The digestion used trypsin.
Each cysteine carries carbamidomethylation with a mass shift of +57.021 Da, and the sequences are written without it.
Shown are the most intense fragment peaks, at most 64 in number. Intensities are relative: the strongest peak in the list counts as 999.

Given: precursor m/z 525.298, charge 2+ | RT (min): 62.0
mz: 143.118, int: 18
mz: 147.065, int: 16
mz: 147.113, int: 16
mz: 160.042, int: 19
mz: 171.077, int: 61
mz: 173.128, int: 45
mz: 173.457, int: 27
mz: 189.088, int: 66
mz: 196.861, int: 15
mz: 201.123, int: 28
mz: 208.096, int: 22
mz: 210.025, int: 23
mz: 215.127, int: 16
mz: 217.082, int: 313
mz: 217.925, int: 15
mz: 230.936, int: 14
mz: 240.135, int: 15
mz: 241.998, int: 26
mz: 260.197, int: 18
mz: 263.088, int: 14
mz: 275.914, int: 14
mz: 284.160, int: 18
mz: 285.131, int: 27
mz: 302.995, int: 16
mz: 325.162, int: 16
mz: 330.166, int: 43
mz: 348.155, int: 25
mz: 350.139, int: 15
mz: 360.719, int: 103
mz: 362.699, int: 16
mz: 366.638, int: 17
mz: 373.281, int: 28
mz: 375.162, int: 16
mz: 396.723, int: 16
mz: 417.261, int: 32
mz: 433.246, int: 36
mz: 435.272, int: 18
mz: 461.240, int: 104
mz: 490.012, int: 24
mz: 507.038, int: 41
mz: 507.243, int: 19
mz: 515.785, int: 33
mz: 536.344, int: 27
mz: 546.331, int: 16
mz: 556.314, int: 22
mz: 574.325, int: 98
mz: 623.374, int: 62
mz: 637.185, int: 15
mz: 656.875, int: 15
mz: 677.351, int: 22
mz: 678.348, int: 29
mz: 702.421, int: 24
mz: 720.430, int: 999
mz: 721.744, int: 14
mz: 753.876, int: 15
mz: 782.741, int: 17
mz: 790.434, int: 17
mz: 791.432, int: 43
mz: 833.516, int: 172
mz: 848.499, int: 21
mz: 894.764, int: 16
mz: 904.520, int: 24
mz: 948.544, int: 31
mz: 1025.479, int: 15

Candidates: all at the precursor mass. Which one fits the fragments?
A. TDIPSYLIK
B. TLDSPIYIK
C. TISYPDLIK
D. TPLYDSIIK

TDIPSYLIK, candidate A.

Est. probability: 0.99
What each peak is: 147.113 is y1; 260.197 is y2; 373.281 is y3; 536.344 is y4; 623.374 is y5; 720.430 is y6; 360.719 is y6^2+; 833.516 is y7; 417.261 is y7^2+; 948.544 is y8; 217.082 is b2; 330.166 is b3; 702.421 is y6-18; 189.088 is a2; 348.155 is internal-PSY; 461.240 is internal-IPSY; 574.325 is internal-PSYLI